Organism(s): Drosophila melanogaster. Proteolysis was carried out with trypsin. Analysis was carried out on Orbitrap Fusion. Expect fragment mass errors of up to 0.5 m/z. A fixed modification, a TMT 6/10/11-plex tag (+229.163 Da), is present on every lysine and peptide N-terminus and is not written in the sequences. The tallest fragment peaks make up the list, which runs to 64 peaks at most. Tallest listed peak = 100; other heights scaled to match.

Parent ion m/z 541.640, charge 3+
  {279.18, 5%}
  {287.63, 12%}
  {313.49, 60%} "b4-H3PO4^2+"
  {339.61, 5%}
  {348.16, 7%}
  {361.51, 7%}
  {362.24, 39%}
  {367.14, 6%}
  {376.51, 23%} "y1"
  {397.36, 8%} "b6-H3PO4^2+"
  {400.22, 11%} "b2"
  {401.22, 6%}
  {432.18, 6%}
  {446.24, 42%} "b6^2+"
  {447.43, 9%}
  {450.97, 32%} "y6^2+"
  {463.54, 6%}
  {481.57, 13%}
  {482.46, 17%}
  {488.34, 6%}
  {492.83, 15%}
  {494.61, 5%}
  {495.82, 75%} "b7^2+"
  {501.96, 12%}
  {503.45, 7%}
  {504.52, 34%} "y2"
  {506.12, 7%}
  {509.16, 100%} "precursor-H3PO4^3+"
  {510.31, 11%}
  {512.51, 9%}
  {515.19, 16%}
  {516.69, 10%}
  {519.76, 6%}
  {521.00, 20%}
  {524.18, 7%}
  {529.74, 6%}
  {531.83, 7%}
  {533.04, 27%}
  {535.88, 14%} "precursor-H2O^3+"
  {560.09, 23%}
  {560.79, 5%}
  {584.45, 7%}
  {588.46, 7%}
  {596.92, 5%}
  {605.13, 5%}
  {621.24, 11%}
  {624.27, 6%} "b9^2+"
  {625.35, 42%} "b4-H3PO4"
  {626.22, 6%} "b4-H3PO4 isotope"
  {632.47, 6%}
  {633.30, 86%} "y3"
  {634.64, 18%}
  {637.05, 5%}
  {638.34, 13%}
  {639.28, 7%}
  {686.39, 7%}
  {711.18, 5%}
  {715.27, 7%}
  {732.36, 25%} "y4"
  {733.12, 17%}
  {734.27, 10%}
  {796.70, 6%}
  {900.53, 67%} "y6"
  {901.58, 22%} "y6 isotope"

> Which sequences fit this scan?
- AVRS[Phospho]PAVEQK	99%

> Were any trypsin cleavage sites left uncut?
1 missed: after R3.

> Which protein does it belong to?
Protein slender lobes (sle, Q8INM3), residues 486 to 495.

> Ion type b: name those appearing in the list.
b2, b6, b7 and b9.

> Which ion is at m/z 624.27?
m/z: 624.27 | Ion: b9^2+ | Description: the first 9 residues (AVRSPAVEQ), charge 2+